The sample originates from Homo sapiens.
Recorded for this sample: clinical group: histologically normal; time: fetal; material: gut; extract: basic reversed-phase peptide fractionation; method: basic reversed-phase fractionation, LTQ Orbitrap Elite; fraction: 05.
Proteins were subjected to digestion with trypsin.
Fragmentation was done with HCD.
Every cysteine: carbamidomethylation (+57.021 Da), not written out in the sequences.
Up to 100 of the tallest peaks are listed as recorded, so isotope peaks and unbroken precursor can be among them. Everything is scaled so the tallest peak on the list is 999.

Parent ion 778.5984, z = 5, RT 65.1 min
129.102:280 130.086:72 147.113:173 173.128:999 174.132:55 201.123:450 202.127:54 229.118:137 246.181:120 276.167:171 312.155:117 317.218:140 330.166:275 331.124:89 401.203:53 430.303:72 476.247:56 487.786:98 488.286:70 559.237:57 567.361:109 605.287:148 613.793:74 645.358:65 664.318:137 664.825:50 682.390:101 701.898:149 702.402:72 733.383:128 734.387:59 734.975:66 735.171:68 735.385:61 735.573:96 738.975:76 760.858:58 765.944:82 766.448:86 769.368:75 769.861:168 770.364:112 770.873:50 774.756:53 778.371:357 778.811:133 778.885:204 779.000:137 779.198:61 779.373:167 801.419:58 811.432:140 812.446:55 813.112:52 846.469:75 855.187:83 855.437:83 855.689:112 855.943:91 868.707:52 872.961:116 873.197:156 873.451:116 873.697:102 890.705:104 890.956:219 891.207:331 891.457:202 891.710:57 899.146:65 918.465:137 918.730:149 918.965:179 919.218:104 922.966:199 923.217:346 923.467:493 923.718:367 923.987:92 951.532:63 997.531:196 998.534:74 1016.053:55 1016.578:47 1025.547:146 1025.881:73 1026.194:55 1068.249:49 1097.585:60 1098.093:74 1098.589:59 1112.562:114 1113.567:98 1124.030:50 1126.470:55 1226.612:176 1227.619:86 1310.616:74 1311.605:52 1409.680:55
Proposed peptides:
#1 SLEAASEKYSEKEDKYEEEIKLLSDKLKEAETR (confidence 99%)
Mods: none
Molecular formula: C168H274N42O63
Theoretical neutral mass: 3887.9528 Da
Matched intensity: 28%
Bond coverage: 16 of 32
Protein match: Tropomyosin alpha-4 chain (TPM4, P67936)
Organism: Homo sapiens
Measured neutral mass: 3887.956 Da
Stretches of unproven order: S1-L2, A5-D14, E18-I20, L23-D25, A30-E31, T32-R33
Fragment matches: a_2 at 173.128 | a_2 13C at 174.132 | b_2 at 201.123 | b_2 13C at 202.127 | y_2 at 276.167 | b_3-18 at 312.155 | b_3 at 330.166 | b_4 at 401.203 | y_4 at 476.247 | y_8^2 at 487.786 | y_8^2 13C at 488.286 | y_5 at 605.287 | y_11^2 at 645.358 | y_12^2 at 701.898 | y_12^2 13C at 702.402 | y_6 at 733.383 | y_6 13C at 734.387 | y_13^2 at 765.944 | y_13^2 13C at 766.448 | y_19^3 at 774.756 | y_7 at 846.469 | y_16^2 at 951.532 | y_17^2 at 1016.053 | y_18^2 at 1097.585 | y_18^2 13C at 1098.093 | y_18^2 13C2 at 1098.589